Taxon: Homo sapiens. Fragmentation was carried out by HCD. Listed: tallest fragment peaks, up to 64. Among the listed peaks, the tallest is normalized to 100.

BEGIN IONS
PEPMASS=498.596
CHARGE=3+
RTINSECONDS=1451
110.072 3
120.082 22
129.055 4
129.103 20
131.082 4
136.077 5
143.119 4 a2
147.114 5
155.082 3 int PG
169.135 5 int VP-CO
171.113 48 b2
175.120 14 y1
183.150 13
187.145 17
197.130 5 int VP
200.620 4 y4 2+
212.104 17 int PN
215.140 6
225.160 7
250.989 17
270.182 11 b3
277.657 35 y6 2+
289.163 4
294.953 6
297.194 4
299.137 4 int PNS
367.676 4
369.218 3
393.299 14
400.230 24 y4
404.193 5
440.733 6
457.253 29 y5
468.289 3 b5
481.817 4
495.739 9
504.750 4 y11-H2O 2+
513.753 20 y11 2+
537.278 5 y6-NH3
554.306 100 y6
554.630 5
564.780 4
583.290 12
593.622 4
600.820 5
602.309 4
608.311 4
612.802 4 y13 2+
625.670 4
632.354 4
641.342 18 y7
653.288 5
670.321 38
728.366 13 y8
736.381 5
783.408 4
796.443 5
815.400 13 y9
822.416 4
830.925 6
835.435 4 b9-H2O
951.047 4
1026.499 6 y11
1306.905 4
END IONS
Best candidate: VAVPTPNSSSPGPAGR
Est. probability: 99%
Formula: C63H104N20O22; Theoretical neutral mass: 1492.7634 Da; Backbone bonds with an ion: 10 of 15; Source protein: Hairy/enhancer-of-split related with YRPW motif-like protein (HEYL, Q9NQ87); Species: Homo sapiens